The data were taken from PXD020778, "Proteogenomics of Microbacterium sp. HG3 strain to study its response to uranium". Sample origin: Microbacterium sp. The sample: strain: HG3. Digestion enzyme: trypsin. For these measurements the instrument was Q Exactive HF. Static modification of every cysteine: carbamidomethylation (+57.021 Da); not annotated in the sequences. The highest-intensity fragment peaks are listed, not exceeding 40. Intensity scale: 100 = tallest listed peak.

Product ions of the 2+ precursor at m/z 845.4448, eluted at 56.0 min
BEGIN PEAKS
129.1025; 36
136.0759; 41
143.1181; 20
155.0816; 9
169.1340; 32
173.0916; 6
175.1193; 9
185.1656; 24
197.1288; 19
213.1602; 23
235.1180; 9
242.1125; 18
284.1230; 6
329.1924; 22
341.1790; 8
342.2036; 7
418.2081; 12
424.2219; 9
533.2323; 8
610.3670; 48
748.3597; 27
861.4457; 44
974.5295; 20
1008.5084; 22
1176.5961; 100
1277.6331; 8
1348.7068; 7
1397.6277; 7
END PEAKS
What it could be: {"VLEATPAPDADPLAPGR": 0.99}
Mods: none | Formula: C74H120N20O25 | Calculated mass: 1688.8733 Da | Share of listed intensity explained: 49% | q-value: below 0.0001 | Measured neutral mass: 1688.875 Da | Residues whose order the peaks leave open: V1-L2, P6-A7, P8-D11, P12-A14, P15-G16
Fragment ions: internal PG (155.0816); internal AT (173.0916); y1 (175.1193); a2 (185.1656); b2 (213.1602); internal APD (284.1230); y3 (329.1924); internal ATPA (341.1790); b3 (342.2036); y6 (610.3670); y10 (1008.5084); y12 (1176.5961); y13 (1277.6331)